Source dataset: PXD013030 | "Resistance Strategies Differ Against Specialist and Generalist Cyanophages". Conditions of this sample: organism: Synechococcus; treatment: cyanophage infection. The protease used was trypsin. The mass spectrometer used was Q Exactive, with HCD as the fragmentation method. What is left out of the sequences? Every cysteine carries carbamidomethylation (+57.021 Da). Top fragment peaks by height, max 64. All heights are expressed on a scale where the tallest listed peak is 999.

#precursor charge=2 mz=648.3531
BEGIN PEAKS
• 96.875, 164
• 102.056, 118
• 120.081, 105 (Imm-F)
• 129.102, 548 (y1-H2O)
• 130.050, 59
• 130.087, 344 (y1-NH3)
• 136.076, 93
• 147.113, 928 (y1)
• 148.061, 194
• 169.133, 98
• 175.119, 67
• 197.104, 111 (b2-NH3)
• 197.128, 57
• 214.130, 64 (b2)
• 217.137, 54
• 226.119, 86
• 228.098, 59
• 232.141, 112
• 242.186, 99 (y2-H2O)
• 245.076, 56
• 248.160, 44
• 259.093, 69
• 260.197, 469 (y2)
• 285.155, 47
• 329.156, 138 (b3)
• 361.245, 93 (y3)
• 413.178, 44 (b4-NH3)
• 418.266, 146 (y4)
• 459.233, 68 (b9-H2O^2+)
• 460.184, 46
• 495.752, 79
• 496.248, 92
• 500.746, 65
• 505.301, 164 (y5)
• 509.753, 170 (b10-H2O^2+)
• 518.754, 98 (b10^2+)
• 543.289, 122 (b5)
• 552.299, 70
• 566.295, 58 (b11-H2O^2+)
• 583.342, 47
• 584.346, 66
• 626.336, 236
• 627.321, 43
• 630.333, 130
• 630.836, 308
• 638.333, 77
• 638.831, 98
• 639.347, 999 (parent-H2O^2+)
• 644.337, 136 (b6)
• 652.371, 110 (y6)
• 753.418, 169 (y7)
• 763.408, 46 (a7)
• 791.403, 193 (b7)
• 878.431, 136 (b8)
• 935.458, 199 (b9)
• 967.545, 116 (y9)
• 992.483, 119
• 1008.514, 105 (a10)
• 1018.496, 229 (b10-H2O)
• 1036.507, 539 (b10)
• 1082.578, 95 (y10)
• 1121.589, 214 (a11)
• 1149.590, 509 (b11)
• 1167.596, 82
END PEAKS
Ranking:
1. GRDTITFSGTLK: confident
Modifications: none
Elemental formula: C56H94N16O19
Monoisotopic mass: 1294.6881 Da
Mass error: +2.7 ppm
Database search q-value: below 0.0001
Order not fixed by the main ion series: G1-R2, T4-I5